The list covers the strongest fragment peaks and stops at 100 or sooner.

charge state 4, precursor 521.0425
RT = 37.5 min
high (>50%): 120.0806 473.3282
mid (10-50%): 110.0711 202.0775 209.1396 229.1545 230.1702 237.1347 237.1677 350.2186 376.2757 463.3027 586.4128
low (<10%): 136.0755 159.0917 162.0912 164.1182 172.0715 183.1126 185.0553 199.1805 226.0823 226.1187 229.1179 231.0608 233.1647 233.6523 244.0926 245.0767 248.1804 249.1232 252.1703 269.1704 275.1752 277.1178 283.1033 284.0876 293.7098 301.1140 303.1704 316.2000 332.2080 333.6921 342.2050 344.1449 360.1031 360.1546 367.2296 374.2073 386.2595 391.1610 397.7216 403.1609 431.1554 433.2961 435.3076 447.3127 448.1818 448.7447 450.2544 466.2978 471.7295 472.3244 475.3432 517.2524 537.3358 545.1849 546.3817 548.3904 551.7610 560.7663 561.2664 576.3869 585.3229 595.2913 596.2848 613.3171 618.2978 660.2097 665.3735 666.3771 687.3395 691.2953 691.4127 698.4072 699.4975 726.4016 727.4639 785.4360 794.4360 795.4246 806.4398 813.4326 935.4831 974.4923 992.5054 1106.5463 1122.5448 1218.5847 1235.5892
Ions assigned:
mz,ion
110.0711,immonium H
120.0806,immonium F
172.0715,int. GN
209.1396,a2
226.0823,int. NE-H2O
229.1179,int. LD
230.1702,whole tag
231.0608,int. DD
237.1347,b2
237.1677,y2^2
244.0926,int. NE
245.0767,int. DE
249.1232,int. EF-CO
277.1178,int. EF
283.1033,int. EGN-H2O
293.7098,y3^2
301.1140,int. EGN
332.2080,b3-H2O
342.2050,int. LLD
344.1449,int. LDD
350.2186,b3
360.1031,int. DDE
376.2757,y1
391.1610,int. NEF
435.3076,a4
448.1818,int. GNEF
463.3027,b4
473.3282,y2
548.3904,a5
576.3869,b5
586.4128,y3
618.2978,b11^2
691.4127,b6
699.4975,y4
806.4398,b7
935.4831,b8
974.4923,b9-H2O
992.5054,b9
1106.5463,b10
1235.5892,b11
Best candidate: HVILLDDEGNEFILPK[+229.1629] (0.99)
Modified residues: a TMT 6/10/11-plex tag on K16 | Calculated monoisotopic mass: 2080.1407 Da | Precursor error: +0.1 ppm | Matched intensity: 68% | Backbone bonds with an ion: 14 of 15 | Observed mass: 2080.141 Da

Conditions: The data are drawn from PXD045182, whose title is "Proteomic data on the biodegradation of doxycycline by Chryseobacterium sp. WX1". Sample: Chryseobacterium sp. P567. Sample details: strain: WX1; material: cells; time: 24 h; medium: doxycycline degradation medium. Proteins were proteolysed with trypsin. MS/MS on Orbitrap Exploris 480, fragmentation by HCD.